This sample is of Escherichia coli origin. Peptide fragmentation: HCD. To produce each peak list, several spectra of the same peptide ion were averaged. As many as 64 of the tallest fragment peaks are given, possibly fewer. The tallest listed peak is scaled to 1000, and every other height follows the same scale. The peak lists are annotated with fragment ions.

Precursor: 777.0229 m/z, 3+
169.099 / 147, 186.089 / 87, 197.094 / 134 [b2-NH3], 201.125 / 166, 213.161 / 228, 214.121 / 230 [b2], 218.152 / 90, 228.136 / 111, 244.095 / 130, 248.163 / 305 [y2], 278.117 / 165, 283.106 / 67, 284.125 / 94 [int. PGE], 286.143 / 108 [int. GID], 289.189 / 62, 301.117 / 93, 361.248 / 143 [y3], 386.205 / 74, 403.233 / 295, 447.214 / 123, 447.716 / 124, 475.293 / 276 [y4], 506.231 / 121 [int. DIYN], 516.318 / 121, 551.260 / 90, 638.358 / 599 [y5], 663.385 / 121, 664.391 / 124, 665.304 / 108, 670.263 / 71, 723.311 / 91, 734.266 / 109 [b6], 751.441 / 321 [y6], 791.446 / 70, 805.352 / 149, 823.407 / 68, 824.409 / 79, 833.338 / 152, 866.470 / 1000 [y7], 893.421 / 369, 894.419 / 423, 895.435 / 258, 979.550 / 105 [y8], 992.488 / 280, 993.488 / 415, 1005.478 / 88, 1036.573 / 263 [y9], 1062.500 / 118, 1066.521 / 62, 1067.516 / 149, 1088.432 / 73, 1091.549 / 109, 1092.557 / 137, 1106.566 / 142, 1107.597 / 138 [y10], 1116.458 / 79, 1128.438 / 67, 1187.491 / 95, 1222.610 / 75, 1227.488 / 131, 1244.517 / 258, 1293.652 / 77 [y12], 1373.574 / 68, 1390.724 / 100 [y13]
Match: VNEDEM[Oxidation]Y[Acetyl]PGEAGIDIYNLTK - confident
Modifications: oxidation on M6 and acetylation on Y7 | Molecular formula: C101H153N23O38S | Monoisotopic mass: 2328.0468 Da | Protein's organism: Escherichia coli | Stretches of unproven order: V1-N2, E3-M6, G9-E10, T19-K20